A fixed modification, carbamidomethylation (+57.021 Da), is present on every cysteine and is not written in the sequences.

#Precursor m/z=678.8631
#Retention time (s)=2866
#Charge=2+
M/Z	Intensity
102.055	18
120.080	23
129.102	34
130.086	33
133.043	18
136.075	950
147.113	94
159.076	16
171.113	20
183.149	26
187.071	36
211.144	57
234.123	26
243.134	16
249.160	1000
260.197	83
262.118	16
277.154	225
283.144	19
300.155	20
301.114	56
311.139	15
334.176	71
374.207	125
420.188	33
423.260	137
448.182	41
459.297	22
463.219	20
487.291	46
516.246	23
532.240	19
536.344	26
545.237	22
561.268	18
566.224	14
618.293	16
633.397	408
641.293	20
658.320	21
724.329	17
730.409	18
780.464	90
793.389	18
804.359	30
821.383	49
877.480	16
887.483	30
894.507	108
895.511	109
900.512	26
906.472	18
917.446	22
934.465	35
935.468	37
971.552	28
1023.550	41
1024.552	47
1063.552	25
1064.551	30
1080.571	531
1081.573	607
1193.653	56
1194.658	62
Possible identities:
1) YLGENFPLYLK	99%
Modifications: none
Molecular formula: C67H97N13O17
Calculated monoisotopic mass: 1355.7125 Da
Precursor error: -0.7 ppm
Intensity explained: 94%
Fragment annotation: y1 (147.113); y2 (260.197); y3 (423.260); y4 (536.344); y5 (633.397); y6 (780.464); y7 (894.507); y8 (1023.550); y9 (1080.571); y10 (1193.653); b2 (277.154); b3 (334.176); b4 (463.219); b6 (724.329); b7 (821.383); b8 (934.465); y1-18 (129.102); y1-17 (130.086); y7-17 (877.480); y9-17 (1063.552); b7-17 (804.359); b8-17 (917.446); a2 (249.160); a7 (793.389); a8 (906.472); int GE-28 (159.076); int LG (171.113); int PL-28 (183.149); int GE (187.071); int PL (211.144); int NF-28 (234.123); int NF (262.118); int LGE (300.155); int GEN (301.114); int PLY (374.207); int GENF (448.182); int PLYL (487.291); imm(E) (102.055); imm(F) (120.080); imm(Y) (136.075); y7 isotope (895.511); b8 isotope (935.468); y8 isotope (1024.552); y9-17 isotope (1064.551); y9 isotope (1081.573); y10 isotope (1194.658)

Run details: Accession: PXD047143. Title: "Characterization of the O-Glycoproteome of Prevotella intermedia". This one is from Prevotella intermedia ATCC 25611 = DSM 20706. Digestion protease: trypsin. Instrument used: Orbitrap Fusion Lumos.